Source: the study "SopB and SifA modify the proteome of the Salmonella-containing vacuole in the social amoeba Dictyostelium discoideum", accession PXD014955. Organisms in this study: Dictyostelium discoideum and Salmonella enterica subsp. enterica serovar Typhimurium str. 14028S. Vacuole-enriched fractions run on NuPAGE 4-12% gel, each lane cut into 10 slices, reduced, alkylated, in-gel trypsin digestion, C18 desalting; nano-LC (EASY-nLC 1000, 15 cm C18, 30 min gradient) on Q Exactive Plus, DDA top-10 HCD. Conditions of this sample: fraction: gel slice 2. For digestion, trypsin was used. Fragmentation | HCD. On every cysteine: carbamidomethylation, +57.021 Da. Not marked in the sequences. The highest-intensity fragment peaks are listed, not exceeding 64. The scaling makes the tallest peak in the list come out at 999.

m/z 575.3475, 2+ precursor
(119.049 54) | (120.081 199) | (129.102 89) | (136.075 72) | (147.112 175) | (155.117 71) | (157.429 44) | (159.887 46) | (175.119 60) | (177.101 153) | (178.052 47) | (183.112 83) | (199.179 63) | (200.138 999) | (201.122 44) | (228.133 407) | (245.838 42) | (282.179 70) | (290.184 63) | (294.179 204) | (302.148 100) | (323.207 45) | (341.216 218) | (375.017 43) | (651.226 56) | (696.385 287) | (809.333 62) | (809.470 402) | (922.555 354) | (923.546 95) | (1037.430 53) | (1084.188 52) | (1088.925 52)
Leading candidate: NLLLSTTLFK
Confidence in the match: firm, 99%
Modified residues: none; Chemical formula: C54H92N12O15; Share of listed intensity explained: 73%; Cleavages seen: 5 of 9; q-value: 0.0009; From protein: E3 ubiquitin-protein ligase listerin (rnf160, Q555H8); Position in protein: 745-754; Organism: Dictyostelium discoideum; Neutral mass: 1148.680 Da; Order taken from the database: N1-L2, S5-L8
Interpreted peaks: [(200.14, "a2"), (228.13, "b2"), (809.47, "y7"), (922.56, "y8"), (696.39, "y6"), (341.22, "b3"), (294.18, "y2"), (120.08, "Imm-F"), (147.11, "y1"), (129.10, "y1-H2O"), (183.11, "int. LS-H2O"), (323.21, "b3-H2O"), (201.12, "int. LS")]